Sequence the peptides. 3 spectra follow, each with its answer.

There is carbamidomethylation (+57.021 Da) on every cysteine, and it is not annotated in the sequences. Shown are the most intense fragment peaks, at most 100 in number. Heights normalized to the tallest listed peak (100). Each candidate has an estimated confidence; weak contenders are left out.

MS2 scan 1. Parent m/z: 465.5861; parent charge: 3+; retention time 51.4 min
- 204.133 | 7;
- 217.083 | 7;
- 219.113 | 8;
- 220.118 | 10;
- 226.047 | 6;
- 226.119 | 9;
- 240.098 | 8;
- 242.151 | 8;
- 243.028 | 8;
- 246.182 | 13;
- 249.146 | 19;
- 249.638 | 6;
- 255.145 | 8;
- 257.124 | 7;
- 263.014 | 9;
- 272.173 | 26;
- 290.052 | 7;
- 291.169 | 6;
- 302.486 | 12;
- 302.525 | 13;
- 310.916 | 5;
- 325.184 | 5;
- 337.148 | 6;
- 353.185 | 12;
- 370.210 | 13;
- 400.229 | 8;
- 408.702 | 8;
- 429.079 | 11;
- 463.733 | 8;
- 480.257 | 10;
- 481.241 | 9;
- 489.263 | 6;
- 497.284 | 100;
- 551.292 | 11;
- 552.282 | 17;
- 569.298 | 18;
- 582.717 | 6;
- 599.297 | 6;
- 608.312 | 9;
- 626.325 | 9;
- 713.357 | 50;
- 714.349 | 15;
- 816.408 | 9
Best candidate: QQLQALSEPQPR - near certain
Identified fragments: 217.083 -> int. SE; 226.119 -> int. PQ; 240.098 -> b2-17; 242.151 -> int. QL; 249.146 -> y4(2+); 255.145 -> y2-17; 257.124 -> b2; 272.173 -> y2; 353.185 -> b3-17; 370.210 -> b3; 400.229 -> y3; 480.257 -> b4-18; 481.241 -> b4-17; 497.284 -> y4; 551.292 -> b5-18; 552.282 -> b5-17; 569.298 -> b5; 608.312 -> y5-18; 626.325 -> y5; 713.357 -> y6

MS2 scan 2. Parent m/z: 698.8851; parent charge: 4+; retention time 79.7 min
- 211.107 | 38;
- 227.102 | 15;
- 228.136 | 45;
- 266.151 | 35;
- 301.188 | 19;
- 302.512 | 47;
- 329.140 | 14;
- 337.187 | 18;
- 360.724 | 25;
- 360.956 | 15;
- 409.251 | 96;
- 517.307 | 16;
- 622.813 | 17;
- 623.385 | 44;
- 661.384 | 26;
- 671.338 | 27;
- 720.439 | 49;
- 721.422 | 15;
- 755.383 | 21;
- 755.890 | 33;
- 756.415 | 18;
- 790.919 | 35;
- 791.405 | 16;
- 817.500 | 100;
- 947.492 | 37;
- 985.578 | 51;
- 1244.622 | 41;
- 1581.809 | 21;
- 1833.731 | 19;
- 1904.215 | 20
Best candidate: VQPGENSVLHLPEAPPAAPAPPPPKPGK - very likely
Identified fragments: 211.107 -> b2-17; 227.102 -> int. PE; 228.136 -> b2; 266.151 -> int. APP; 301.188 -> y3; 337.187 -> int. APPA; 360.724 -> y7(2+); 409.251 -> y8(2+); 623.385 -> y6; 661.384 -> y14(2+); 720.439 -> y7; 817.500 -> y8; 985.578 -> y10

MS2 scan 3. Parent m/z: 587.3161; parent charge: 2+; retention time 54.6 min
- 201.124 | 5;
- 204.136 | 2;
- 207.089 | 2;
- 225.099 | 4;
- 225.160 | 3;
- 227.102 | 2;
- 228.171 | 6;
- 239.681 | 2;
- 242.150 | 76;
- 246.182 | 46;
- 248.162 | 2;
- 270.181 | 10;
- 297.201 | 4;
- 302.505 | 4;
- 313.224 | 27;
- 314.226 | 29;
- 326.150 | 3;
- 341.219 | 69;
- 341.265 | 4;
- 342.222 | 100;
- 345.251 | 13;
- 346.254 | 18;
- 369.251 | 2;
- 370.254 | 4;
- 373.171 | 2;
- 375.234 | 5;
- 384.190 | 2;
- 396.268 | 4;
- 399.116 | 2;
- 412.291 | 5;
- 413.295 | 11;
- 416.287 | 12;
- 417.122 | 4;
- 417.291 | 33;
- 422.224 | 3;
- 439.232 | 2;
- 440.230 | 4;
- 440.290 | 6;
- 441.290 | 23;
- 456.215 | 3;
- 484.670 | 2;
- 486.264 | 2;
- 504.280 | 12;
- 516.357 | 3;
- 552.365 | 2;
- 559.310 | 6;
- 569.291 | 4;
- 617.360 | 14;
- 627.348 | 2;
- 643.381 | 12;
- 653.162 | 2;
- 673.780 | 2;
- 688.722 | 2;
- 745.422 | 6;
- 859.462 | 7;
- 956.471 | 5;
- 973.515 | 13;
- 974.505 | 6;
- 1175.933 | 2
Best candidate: SLNNQIESIR - very likely
Identified fragments: 201.124 -> b2; 375.234 -> y3; 486.264 -> y4-18; 504.280 -> y4; 617.360 -> y5; 745.422 -> y6; 859.462 -> y7; 956.471 -> y8-17; 973.515 -> y8

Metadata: Species sampled: Homo sapiens. Conditions of this sample: method: label-free LC-MS/MS, Q Exactive HF-X. The enzyme used for digestion was trypsin. Precursors were fragmented using HCD.